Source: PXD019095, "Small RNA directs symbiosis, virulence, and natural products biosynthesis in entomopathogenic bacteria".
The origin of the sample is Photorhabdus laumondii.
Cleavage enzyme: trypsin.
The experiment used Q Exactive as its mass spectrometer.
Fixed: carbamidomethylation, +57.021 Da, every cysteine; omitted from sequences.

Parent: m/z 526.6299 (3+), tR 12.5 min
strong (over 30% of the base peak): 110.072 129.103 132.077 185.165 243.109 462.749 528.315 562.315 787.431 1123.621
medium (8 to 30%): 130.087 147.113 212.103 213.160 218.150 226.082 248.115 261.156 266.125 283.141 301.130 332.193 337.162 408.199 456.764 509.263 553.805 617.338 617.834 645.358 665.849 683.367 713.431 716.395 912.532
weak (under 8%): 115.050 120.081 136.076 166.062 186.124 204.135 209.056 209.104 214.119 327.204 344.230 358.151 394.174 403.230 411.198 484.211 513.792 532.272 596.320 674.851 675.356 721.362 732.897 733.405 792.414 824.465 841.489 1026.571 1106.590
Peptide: LVNQPNAQGKPVNAK
ID confidence: confident, 99%
PTMs: none | Elemental formula: C68H116N22O21 | Backbone bonds with an ion: 12 of 14 | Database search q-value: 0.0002 | Organism: Photorhabdus laumondii | Residues the ladder does not order: G9-K10, P11-V12
Peak identities: y1-18 = 129.103; y1-17 = 130.087; y1 = 147.113; a2 = 185.165; GK internal = 186.124; PN internal = 212.103; b2 = 213.160; VN internal = 214.119; y2 = 218.150; NQ internal = 243.109; PNA internal = 283.141; b3 = 327.204; y3 = 332.193; QPNA internal = 411.198; y9(2+) = 456.764; y10(2+) = 513.792; y5 = 528.315; y11-17(2+) = 553.805; y11(2+) = 562.315; PNAQGK internal = 596.320; y12-17(2+) = 617.834; y13-17(2+) = 674.851; y13-17(2+) 13C = 675.356; y13(2+) = 683.367; y7 = 713.431; b14(2+) = 716.395; y14(2+) = 732.897; y14(2+) 13C = 733.405; y8-17 = 824.465; y8 = 841.489; y9 = 912.532; y10 = 1026.571; y11-17 = 1106.590; y11 = 1123.621
Probably co-isolated: GAHAAIEAAGGK, charge 2, m/z 526.78; its peaks: y2 = 204.135; y3 = 261.156; b3 = 266.125; b4 = 337.162; y5 = 403.230; b5 = 408.199; y6 = 532.272; y7 = 645.358; b8 = 721.362; y9 = 787.431